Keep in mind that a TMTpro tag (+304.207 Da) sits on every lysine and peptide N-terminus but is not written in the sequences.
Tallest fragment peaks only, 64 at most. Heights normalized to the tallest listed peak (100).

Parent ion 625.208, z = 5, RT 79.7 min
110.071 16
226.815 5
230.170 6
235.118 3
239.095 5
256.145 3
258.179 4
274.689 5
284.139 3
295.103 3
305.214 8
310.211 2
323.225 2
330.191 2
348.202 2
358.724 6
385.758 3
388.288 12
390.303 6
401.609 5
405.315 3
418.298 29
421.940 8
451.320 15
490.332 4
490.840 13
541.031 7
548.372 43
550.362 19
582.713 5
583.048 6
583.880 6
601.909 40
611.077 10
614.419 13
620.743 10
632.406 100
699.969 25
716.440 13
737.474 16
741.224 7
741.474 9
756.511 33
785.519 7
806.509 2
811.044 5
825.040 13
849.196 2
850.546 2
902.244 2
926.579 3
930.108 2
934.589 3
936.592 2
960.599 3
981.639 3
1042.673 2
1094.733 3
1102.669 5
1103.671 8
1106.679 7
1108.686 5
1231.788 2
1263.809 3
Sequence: LPVVGKPVLHPIPWKPK, probability 99%
Modified residues: only the fixed ones
Formula: C127[13C]28H253N27[15N]8O30
Calculated mass: 3121.0050 Da
Matched intensity: 76%
Bond coverage: 12 of 16
Organism: Bdellovibrio bacteriovorus
Precursor neutral mass: 3121.004 Da
Residues the ladder does not order: P2-V3, V4-K6, P7-V8
Peak annotations:
* 451.320 = y1
* 548.372 = y2
* 274.689 = y2^2+
* 490.840 = y3^2+
* 583.880 = y4^2+
* 1263.809 = y5
* 632.406 = y5^2+
* 421.940 = y5^3+
* 737.474 = y7^2+
* 960.599 = y11^2+
* 902.244 = y16^3+
* 418.298 = b1
* 614.419 = b3
* 601.909 = b6^2+
* 699.969 = b8^2+
* 756.511 = b9^2+
* 825.040 = b10^2+
* 550.362 = b10^3+
* 582.713 = b11^3+
* 930.108 = b12^2+
* 390.303 = a1
* 235.118 = internal-HP
* 256.145 = internal-PW-28
* 284.139 = internal-PW
* 310.211 = internal-PVL
* 348.202 = internal-LHP
* 490.332 = internal-GK
* 716.440 = internal-PWK
* 785.519 = internal-PVVGK
* 926.579 = internal-PIPWK
* 110.071 = imm H
* 305.214 = intact tag
* 583.048 = b11^3+ M+1

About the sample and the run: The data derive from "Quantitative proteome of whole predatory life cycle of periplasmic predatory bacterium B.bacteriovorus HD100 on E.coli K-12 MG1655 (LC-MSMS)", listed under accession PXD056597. The material is from Bdellovibrio bacteriovorus HD100. Recorded for this sample: strain: HD100 and K-12 MG1655; material: cell pellet; genotype: wild type; medium: Ca/HEPES buffer. Digestion was done with trypsin. For these measurements the instrument was Orbitrap Fusion Lumos.